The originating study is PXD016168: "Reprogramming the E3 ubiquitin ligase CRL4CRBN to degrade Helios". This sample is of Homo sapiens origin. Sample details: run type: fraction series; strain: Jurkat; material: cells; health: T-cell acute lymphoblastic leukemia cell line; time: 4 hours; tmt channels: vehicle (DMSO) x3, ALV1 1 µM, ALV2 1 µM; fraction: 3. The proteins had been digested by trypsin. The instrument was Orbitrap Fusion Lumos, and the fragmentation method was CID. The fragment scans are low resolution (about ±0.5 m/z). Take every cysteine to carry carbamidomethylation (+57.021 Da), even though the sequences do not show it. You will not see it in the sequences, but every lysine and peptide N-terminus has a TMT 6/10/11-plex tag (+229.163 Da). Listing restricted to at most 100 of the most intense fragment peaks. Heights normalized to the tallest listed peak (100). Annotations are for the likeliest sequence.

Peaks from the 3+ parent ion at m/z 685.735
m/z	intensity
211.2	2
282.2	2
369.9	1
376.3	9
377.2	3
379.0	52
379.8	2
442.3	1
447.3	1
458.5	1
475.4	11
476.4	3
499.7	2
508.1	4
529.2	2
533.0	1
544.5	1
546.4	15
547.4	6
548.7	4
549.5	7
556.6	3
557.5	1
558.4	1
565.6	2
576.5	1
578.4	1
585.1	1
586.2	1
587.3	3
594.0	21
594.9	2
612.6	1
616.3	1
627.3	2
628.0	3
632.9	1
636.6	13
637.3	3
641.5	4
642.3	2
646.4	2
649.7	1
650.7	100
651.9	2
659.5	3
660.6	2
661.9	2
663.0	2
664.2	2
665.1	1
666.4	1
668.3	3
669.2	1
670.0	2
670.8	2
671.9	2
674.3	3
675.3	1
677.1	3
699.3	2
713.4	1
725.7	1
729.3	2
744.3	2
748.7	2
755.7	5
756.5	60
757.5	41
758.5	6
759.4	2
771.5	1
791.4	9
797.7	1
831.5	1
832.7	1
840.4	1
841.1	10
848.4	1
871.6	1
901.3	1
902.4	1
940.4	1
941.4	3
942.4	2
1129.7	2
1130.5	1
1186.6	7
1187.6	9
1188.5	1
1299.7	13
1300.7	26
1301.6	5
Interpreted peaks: {"y1 +K": 376.3, "y2 +V": 475.4, "y3 +A": 546.4, "y4 +I": 659.5, "y5 +P": 756.5, "y5(2+)": 379.0, "y11(2+)": 664.2, "b3 +NGQ": 529.2, "b10": 1186.6, "b10(2+)": 594.0, "b11 +I": 1299.7, "b11(2+)": 650.7, "b14(2+) +PIA": 791.4, "y1 M+1": 377.2, "y2 M+1": 476.4, "y3 M+1": 547.4}
Match: NGQSLGDLDGIPIAVK - very high, 99%
Calculated mass: 2054.1777 Da
Matched intensity: 57%
Cleavages seen: 8 of 15
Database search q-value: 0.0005
Protein match: Glutamyl-tRNA(Gln) amidotransferase subunit A, mitochondrial (QRSL1, Q9H0R6)
Protein positions: 61-76